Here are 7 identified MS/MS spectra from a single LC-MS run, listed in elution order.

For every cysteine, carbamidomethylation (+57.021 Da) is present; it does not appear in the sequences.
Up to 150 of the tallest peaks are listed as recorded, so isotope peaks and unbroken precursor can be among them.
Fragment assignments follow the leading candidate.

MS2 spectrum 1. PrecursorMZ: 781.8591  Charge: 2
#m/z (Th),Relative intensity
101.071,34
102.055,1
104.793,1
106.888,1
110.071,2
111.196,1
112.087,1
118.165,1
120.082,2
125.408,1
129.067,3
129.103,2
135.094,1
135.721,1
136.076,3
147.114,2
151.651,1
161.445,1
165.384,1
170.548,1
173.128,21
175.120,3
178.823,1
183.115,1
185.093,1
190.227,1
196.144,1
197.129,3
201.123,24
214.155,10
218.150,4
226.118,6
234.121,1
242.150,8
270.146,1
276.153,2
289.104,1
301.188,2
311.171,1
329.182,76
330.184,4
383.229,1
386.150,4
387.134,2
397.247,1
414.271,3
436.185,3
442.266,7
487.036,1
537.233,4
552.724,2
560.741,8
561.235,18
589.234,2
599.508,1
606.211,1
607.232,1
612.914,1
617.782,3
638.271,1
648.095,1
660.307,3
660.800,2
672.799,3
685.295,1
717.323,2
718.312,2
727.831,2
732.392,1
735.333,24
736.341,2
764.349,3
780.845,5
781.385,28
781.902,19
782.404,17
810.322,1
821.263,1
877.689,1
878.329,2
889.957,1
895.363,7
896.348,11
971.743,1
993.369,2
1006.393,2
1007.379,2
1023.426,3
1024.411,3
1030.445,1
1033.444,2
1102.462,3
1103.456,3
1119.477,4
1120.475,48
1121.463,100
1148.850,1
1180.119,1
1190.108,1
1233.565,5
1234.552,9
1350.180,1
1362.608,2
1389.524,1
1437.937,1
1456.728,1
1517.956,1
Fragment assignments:
m/z 101.071: imm. Q
m/z 102.055: imm. E
m/z 129.103: y1-H2O
m/z 147.114: y1
m/z 173.128: a2
m/z 183.115: b2-H2O
m/z 201.123: b2
m/z 214.155: int. LQ-CO
m/z 242.150: int. LQ
m/z 276.153: y2
m/z 301.188: a3
m/z 311.171: b3-H2O
m/z 329.182: b3
m/z 330.184: b3 iso1
m/z 387.134: int. PQ[Deamidated]C
m/z 414.271: a4
m/z 436.185: y3
m/z 442.266: b4
m/z 537.233: y4
m/z 552.724: y9-NH3++
m/z 561.235: y9++
m/z 617.782: y10++
m/z 672.799: y11-H2O++
m/z 717.323: y6-H2O
m/z 718.312: y6-NH3
m/z 735.333: y6
m/z 736.341: y6 iso1
m/z 878.329: y7-NH3
m/z 895.363: y7
m/z 1006.393: y8-H2O
m/z 1007.379: y8-NH3
m/z 1024.411: y8
m/z 1103.456: y9-H2O
m/z 1121.463: y9
m/z 1234.552: y10
m/z 1362.608: y11
Candidate: SLQIPQ[Deamidated]CPTTCEK - high
Modified residues: deamidation on Q6; Calculated monoisotopic mass: 1561.7116 Da; Precursor mass error: -5.1 ppm; Species: Homo sapiens

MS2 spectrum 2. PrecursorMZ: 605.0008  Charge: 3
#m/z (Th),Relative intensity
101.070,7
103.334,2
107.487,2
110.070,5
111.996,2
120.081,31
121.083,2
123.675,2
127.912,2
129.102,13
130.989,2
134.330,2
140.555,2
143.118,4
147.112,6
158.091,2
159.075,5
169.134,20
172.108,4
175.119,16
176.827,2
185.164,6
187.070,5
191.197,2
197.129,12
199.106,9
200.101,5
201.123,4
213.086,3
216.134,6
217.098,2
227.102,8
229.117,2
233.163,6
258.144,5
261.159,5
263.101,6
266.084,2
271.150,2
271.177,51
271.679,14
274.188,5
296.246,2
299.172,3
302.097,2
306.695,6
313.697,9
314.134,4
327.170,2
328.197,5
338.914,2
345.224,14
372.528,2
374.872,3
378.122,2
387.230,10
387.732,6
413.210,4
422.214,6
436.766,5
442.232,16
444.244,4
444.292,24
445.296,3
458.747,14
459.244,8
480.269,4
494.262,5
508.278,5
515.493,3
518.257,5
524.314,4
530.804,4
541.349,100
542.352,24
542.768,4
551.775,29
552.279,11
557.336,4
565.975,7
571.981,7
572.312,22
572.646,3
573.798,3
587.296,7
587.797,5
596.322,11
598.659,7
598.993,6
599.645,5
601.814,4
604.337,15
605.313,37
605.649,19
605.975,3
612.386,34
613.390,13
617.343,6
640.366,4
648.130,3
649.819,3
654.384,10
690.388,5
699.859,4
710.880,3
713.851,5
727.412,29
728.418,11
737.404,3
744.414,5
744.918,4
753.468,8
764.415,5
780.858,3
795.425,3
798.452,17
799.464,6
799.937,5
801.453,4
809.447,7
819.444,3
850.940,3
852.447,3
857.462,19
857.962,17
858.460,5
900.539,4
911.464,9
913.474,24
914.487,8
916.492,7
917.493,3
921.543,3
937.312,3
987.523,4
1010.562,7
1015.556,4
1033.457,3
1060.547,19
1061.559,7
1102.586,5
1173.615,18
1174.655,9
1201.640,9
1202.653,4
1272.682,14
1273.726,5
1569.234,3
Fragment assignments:
m/z 120.081: imm. F
m/z 121.083: imm. F iso1
m/z 158.091: y1-NH3
m/z 159.075: int. DA-CO
m/z 169.134: a2
m/z 175.119: y1
m/z 187.070: int. DA
m/z 197.129: b2
m/z 199.106: int. PE-CO
m/z 216.134: int. SK
m/z 227.102: int. PE
m/z 233.163: int. IF-CO
m/z 261.159: int. IF
m/z 263.101: int. FD
m/z 271.150: b5++
m/z 271.177: y5++
m/z 271.679: y5++ iso1
m/z 274.188: y2
m/z 302.097: int. DAN[Deamidated]
m/z 306.695: y6++
m/z 314.134: int. PES
m/z 328.197: y3-NH3
m/z 345.224: y3
m/z 442.232: int. PESK
m/z 444.244: int. ESKV
m/z 444.292: y4
m/z 445.296: y4 iso1
m/z 508.278: b9++
m/z 524.314: y5-NH3
m/z 541.349: y5
m/z 542.352: y5 iso1
m/z 571.981: y16+++
m/z 612.386: y6
m/z 613.390: y6 iso1
m/z 640.366: b6
m/z 654.384: int. PESKVI
m/z 727.412: y7
m/z 728.418: y7 iso1
m/z 744.414: y14++
m/z 744.918: y14++ iso1
m/z 798.452: y8
m/z 799.937: y15-H2O++
m/z 857.462: y16++
m/z 857.962: y16++ iso1
m/z 858.460: y16++ iso2
m/z 913.474: y9
m/z 1015.556: b9
m/z 1060.547: y10
m/z 1061.559: y10 iso1
m/z 1173.615: y11
m/z 1272.682: y12
Candidate: VPESKVIFDAN[Deamidated]APVAVR - very high
Modified residues: deamidation on N11; Calculated monoisotopic mass: 1811.9781 Da; Precursor mass error: +1.3 ppm; Species: Homo sapiens

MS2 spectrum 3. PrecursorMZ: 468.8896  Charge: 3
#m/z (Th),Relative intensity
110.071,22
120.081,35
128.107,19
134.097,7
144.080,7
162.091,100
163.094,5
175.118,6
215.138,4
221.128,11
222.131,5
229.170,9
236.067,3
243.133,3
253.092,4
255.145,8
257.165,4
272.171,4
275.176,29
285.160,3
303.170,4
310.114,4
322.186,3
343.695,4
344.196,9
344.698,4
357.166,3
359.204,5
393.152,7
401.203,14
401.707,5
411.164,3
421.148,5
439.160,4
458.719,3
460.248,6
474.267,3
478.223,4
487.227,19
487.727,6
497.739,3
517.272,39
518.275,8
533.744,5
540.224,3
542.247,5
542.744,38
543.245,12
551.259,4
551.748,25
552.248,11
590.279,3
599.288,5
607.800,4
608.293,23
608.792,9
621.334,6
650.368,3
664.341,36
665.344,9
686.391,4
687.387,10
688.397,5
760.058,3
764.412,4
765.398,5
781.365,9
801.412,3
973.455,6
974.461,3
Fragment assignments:
m/z 110.071: imm. H
m/z 120.081: imm. F
m/z 175.118: y1
m/z 253.092: int. DH
m/z 255.145: y2-NH3
m/z 272.171: y2
m/z 310.114: int. GDH
m/z 359.204: y3
m/z 401.203: y7++
m/z 401.707: y7++ iso1
m/z 458.719: y8++
m/z 460.248: y4
m/z 478.223: y9-H2O++
m/z 487.227: y9++
m/z 487.727: y9++ iso1
m/z 517.272: y5
m/z 518.275: y5 iso1
m/z 542.247: y10-H2O++
m/z 542.744: y10-NH3++
m/z 543.245: y10-NH3++ iso1
m/z 551.259: y10++
m/z 599.288: y11-NH3++
m/z 607.800: y11++
m/z 664.341: y6
m/z 665.344: y6 iso1
m/z 801.412: y7
m/z 973.455: y9
m/z 974.461: y9 iso1
Candidate: [Carbamyl]-FLQGDHFGTSPR - high
Modified residues: carbamylation on the N-terminus; Calculated monoisotopic mass: 1403.6582 Da; Precursor mass error: -8.0 ppm; Species: Homo sapiens

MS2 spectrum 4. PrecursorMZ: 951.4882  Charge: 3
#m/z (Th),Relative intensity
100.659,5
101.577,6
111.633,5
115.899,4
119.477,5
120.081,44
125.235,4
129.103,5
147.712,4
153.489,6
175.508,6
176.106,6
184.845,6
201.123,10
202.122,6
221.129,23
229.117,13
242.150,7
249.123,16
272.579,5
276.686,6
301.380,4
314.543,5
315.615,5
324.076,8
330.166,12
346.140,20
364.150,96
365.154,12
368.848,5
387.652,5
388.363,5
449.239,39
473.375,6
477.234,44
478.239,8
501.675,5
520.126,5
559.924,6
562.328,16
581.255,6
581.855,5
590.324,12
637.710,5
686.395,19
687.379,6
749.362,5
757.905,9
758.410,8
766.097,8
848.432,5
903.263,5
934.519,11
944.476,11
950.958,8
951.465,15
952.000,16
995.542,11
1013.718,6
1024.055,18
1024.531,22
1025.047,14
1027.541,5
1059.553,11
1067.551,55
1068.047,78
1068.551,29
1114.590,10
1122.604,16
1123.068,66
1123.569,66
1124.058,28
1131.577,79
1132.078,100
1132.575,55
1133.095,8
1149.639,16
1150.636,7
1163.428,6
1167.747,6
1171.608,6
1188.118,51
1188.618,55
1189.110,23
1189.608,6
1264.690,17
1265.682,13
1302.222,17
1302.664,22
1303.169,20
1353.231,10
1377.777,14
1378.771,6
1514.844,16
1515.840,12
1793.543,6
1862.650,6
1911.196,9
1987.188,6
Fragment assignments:
m/z 120.081: imm. F
m/z 201.123: int. DL-CO
m/z 221.129: a2
m/z 229.117: int. DL
m/z 242.150: int. IQ
m/z 249.123: b2
m/z 330.166: int. TDL
m/z 346.140: b3-H2O
m/z 364.150: b3
m/z 365.154: b3 iso1
m/z 449.239: a4
m/z 477.234: b4
m/z 478.239: b4 iso1
m/z 562.328: a5
m/z 590.324: b5
m/z 686.395: y6
m/z 757.905: y13++
m/z 758.410: y13++ iso1
m/z 995.542: y17++
m/z 1024.055: y18++
m/z 1067.551: y19++
m/z 1068.047: y19++ iso1
m/z 1068.551: y19++ iso2
m/z 1123.068: b20-H2O++
m/z 1123.569: b20-H2O++ iso1
m/z 1131.577: y20++
m/z 1132.078: y20++ iso1
m/z 1132.575: y20++ iso2
m/z 1149.639: y10
m/z 1150.636: y10 iso1
m/z 1188.118: y21++
m/z 1188.618: y21++ iso1
m/z 1189.110: y21++ iso2
m/z 1189.608: y21++ iso3
Candidate: FTDLIQSGSFQLHLDSKTFPAETIR selected as M+1 - high
Modified residues: none; Calculated monoisotopic mass: 2850.4552 Da; Species: Homo sapiens

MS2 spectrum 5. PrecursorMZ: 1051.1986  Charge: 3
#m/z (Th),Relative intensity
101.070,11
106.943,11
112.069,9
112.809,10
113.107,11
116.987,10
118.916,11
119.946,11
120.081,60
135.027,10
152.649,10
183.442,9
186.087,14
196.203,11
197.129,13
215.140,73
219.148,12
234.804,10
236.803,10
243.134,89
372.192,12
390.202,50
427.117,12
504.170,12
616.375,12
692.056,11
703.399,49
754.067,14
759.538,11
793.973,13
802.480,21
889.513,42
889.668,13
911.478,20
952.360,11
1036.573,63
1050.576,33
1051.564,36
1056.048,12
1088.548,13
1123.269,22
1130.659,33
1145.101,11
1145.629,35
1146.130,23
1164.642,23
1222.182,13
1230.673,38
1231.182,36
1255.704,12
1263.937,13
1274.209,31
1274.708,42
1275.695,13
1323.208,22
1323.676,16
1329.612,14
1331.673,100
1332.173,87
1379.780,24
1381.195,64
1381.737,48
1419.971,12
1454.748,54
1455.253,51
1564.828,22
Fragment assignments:
m/z 101.070: imm. Q
m/z 120.081: imm. F
m/z 186.087: int. GQ
m/z 215.140: a2
m/z 243.134: b2
m/z 372.192: b3-H2O
m/z 390.202: b3
m/z 616.375: y5
m/z 703.399: y6
m/z 802.480: y7
m/z 889.513: y8
m/z 1036.573: y9
m/z 1164.642: y10
m/z 1230.673: y22++
m/z 1231.182: y22++ iso1
m/z 1323.676: b24-H2O++
m/z 1331.673: y24++
m/z 1332.173: y24++ iso1
m/z 1381.195: y25++
m/z 1454.748: y26++
m/z 1455.253: y26++ iso1
m/z 1564.828: y14
Candidate: ELFVDSGLLRPMVEGQSQQFSVSENLLK selected as M+1 - high
Modified residues: none; Calculated monoisotopic mass: 3149.6067 Da; Species: Homo sapiens

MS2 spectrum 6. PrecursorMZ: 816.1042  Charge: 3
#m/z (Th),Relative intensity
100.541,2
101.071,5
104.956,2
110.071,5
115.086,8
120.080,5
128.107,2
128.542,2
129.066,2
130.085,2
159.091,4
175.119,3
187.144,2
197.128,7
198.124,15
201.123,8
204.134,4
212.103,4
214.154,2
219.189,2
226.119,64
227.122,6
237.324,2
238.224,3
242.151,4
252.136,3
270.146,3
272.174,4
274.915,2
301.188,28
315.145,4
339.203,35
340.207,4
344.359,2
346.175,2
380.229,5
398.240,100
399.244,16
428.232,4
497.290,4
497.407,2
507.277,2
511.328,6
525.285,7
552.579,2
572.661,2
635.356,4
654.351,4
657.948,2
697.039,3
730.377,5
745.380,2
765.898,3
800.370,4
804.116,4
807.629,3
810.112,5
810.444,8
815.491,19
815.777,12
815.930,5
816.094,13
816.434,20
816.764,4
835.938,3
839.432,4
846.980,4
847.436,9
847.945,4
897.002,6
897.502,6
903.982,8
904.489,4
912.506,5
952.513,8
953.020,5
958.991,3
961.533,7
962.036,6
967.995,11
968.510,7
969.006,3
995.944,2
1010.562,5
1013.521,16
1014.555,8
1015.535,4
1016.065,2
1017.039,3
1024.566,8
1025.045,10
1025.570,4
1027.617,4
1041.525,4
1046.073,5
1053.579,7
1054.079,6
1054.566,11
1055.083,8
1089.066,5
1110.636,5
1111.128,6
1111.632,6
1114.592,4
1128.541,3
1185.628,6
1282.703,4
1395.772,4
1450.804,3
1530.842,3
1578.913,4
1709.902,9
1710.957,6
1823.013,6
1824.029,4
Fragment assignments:
m/z 101.071: imm. Q
m/z 110.071: imm. H
m/z 120.080: imm. F
m/z 130.085: y1-NH3
m/z 159.091: imm. W
m/z 198.124: a2
m/z 204.134: y2
m/z 226.119: b2
m/z 227.122: b2 iso1
m/z 242.151: int. QL
m/z 252.136: int. PPG
m/z 301.188: y3
m/z 315.145: int. WQ
m/z 339.203: b3
m/z 340.207: b3 iso1
m/z 380.229: y4-H2O
m/z 398.240: y4
m/z 399.244: y4 iso1
m/z 428.232: int. QLW
m/z 497.290: a4
m/z 507.277: b4-H2O
m/z 511.328: y5
m/z 525.285: b4
m/z 810.112: precursor-NH3+++
m/z 810.444: precursor-NH3+++ iso1
m/z 815.777: precursor+++
m/z 847.436: b14++
m/z 847.945: b14++ iso1
m/z 897.002: y16++
m/z 897.502: y16++ iso1
m/z 903.982: b15++
m/z 904.489: b15++ iso1
m/z 952.513: y17-NH3++
m/z 953.020: y17-NH3++ iso1
m/z 958.991: b16-H2O++
m/z 967.995: b16++
m/z 1010.562: y9-NH3
m/z 1015.535: b17-H2O++
m/z 1027.617: y9
m/z 1450.804: y13
Candidate: PQLWQTIQTQGHFQLQLPPGK selected as M+1 - high
Modified residues: none; Calculated monoisotopic mass: 2444.2965 Da; Species: Homo sapiens

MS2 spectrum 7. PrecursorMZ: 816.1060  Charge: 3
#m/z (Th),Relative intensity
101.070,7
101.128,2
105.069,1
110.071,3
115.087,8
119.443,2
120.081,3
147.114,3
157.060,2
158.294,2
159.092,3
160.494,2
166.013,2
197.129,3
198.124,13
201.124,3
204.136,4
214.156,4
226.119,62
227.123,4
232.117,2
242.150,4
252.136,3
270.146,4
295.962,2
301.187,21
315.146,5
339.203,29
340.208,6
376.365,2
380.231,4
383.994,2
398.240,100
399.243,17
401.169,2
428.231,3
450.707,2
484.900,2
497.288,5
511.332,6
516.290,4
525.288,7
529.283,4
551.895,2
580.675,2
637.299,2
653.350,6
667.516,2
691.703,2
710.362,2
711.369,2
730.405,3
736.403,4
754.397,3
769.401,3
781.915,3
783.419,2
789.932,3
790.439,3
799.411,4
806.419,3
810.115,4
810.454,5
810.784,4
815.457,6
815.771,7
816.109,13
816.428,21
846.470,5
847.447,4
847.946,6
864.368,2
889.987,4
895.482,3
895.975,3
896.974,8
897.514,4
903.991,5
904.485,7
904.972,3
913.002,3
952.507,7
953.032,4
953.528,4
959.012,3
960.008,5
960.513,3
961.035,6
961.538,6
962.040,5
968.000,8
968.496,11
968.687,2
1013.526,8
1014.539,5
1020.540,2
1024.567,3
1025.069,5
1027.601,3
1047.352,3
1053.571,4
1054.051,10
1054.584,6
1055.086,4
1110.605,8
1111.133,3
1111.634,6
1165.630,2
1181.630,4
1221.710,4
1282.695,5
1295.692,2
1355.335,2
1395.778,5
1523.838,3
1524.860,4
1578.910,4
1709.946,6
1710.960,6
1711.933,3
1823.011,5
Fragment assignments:
m/z 101.070: imm. Q
m/z 110.071: imm. H
m/z 120.081: imm. F
m/z 147.114: y1
m/z 159.092: imm. W
m/z 198.124: a2
m/z 204.136: y2
m/z 214.156: int. QL-CO
m/z 226.119: b2
m/z 227.123: b2 iso1
m/z 242.150: int. QL
m/z 252.136: int. PPG
m/z 301.187: y3
m/z 315.146: int. WQ
m/z 339.203: b3
m/z 340.208: b3 iso1
m/z 380.231: y4-H2O
m/z 398.240: y4
m/z 399.243: y4 iso1
m/z 428.231: int. QLW
m/z 497.288: a4
m/z 511.332: y5
m/z 525.288: b4
m/z 529.283: int. LWQT
m/z 653.350: b5
m/z 754.397: b6
m/z 789.932: y14++
m/z 790.439: y14++ iso1
m/z 810.115: precursor-NH3+++
m/z 810.454: precursor-NH3+++ iso1
m/z 810.784: precursor-NH3+++ iso2
m/z 846.470: y15++
m/z 847.447: b14++
m/z 847.946: b14++ iso1
m/z 896.974: y16++
m/z 903.991: b15++
m/z 904.485: b15++ iso1
m/z 952.507: y17-NH3++
m/z 959.012: b16-H2O++
m/z 961.035: y17++
m/z 961.538: y17++ iso1
m/z 962.040: y17++ iso2
m/z 968.000: b16++
m/z 968.496: b16++ iso1
m/z 1027.601: y9
m/z 1054.051: y18++
m/z 1110.605: y19++
m/z 1165.630: y20-H2O++
Candidate: PQLWQTIQTQGHFQLQLPPGK selected as M+1 - high
Modified residues: none; Calculated monoisotopic mass: 2444.2965 Da; Species: Homo sapiens

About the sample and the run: Sample species: Homo sapiens. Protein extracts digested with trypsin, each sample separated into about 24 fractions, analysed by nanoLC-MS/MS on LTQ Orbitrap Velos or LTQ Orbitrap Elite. Protease used: trypsin. MS/MS fragmentation: HCD.